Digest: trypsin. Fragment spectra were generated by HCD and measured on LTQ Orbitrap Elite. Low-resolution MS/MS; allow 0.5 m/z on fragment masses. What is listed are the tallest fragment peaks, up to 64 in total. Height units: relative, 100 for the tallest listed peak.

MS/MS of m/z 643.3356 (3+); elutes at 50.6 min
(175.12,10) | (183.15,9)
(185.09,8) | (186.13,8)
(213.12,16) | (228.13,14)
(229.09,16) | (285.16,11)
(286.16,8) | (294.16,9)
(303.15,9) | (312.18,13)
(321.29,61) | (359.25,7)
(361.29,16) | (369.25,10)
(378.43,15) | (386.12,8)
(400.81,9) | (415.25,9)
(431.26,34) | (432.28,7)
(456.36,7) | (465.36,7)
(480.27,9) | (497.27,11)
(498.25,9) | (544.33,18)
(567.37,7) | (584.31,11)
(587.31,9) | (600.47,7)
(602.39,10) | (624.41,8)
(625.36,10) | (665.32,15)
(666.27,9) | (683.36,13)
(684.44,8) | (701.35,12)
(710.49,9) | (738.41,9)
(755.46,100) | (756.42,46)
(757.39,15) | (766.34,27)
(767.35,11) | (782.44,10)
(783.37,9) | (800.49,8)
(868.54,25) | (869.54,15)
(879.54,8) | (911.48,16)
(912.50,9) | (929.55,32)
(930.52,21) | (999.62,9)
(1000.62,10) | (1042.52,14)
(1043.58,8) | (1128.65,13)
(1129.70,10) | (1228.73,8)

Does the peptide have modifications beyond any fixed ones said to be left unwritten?
No reportable modification.

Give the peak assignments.
y6 (755.46) | y5(2+) (321.29) | y6 M+1 (756.42) | y3 (431.26) | b9 (929.55) | y7 (868.54) | b9 M+1 (930.52) | y4 (544.33) | b2-H2O (213.12) | b9-H2O (911.48) | y7 M+1 (869.54) | y6(2+) (378.43) | b10-H2O (1042.52) | y9 (1128.65) | b3-H2O (312.18) | b7-H2O (683.36) | b7 (701.35) | y2-H2O (285.16) | b6-H2O (584.31) | b5-H2O (497.27) | y1 (175.12) | b4-H2O (369.25) | b8-H2O (782.44) | b6 (602.39) | y9 M+1 (1129.70) | b11(2+) (587.31) | b8(2+) (400.81) | y8 (999.62) | b9-H2O M+1 (912.50) | y6-NH3 (738.41) | y2 (303.15) | b8 (800.49) | y5-NH3 (624.41) | b10-H2O M+1 (1043.58) | a4 (359.25) | b9(2+) (465.36) | y3 M+1 (432.28) | b9-H2O(2+) (456.36)

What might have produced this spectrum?
ETVGQSVVEMLNPIQQR
Confidence in the match: 99%
Other contenders: none found

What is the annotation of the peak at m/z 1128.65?
The ion at m/z 1128.65 is y9, corresponding to the last 9 residues (EMLNPIQQR), charge 1+.

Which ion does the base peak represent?
Assignment for m/z 755.46: y6, i.e. the last 6 residues (NPIQQR), charge 1+.

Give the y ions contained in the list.
y1, y2, y3, y4, y5, y6, y7, y8 and y9.

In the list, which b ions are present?
b6, b7, b8, b9 and b11.